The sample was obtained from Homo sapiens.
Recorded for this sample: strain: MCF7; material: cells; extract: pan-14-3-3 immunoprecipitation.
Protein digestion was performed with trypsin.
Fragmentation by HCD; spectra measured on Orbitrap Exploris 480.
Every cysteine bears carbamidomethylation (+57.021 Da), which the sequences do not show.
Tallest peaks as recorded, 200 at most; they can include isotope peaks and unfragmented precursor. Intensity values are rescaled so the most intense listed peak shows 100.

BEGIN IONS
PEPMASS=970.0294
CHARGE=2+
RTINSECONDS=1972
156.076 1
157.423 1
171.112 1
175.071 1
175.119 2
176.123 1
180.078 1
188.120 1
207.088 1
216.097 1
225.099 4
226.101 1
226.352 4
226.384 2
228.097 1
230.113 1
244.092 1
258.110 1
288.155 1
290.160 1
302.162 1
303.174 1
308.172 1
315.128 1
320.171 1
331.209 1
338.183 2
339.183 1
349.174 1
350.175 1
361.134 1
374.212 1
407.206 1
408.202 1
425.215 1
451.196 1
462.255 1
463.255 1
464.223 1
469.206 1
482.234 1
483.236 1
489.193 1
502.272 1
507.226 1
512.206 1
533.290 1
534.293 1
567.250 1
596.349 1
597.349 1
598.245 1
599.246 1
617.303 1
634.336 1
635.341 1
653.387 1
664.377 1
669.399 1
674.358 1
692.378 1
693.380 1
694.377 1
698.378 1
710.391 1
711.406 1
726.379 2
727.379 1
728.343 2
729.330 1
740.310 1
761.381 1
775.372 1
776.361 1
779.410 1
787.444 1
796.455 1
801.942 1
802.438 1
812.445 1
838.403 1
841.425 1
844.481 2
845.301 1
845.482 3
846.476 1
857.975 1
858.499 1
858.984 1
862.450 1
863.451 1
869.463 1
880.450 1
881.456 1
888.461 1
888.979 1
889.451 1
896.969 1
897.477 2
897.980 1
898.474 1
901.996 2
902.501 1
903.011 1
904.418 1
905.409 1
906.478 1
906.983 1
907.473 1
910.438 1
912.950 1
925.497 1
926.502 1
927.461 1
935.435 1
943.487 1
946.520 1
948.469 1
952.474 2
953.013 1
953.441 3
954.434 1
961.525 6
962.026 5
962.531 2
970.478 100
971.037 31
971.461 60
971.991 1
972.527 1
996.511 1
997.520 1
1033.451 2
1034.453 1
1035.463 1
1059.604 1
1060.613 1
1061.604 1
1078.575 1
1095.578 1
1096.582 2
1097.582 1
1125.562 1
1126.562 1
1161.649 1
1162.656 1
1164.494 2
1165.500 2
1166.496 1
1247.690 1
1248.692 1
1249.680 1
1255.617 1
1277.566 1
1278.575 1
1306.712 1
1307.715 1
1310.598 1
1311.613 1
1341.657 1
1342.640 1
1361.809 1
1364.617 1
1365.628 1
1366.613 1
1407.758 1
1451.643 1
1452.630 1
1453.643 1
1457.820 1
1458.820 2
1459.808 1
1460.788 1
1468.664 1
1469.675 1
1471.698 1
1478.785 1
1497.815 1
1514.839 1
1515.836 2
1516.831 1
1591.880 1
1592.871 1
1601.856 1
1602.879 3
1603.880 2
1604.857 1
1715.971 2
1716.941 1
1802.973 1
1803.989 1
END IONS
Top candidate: HSISGPISTSKPLTALSDK 99%
Modified residues: none | Molecular formula: C84H143N23O29 | Bond coverage: 13 of 18 | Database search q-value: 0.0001 | Neutral mass: 1938.044 Da
Peak assignments: 207.088 b2-18, 225.099 b2, 226.101 b2 iso1, 288.155 int. SIS, 320.171 b3-18, 338.183 b3, 339.183 b3 iso1, 349.174 y3, 350.175 y3 iso1, 407.206 b4-18, 425.215 b4, 462.255 y4, 463.255 y4 iso1, 464.223 b5-18, 482.234 b5, 483.236 b5 iso1, 533.290 y5, 534.293 y5 iso1, 617.303 y6-17, 634.336 y6, 635.341 y6 iso1, 664.377 a7, 674.358 b7-18, 692.378 b7, 693.380 b7 iso1, 694.377 b7 iso2, 761.381 b8-18, 779.410 b8, 787.444 b16-17^2, 844.481 y8, 857.975 y17^2, 862.450 b9-18, 880.450 b9, 888.461 b18-17^2, 896.969 b18^2, 961.525 parent-17^2, 962.026 parent-17^2 iso1, 962.531 parent-17^2 iso2, 1059.604 y10, 1060.613 y10 iso1, 1095.578 b11, 1247.690 y12, 1457.820 y14, 1460.788 b15-17, 1497.815 y15-17, 1514.839 y15, 1601.856 y16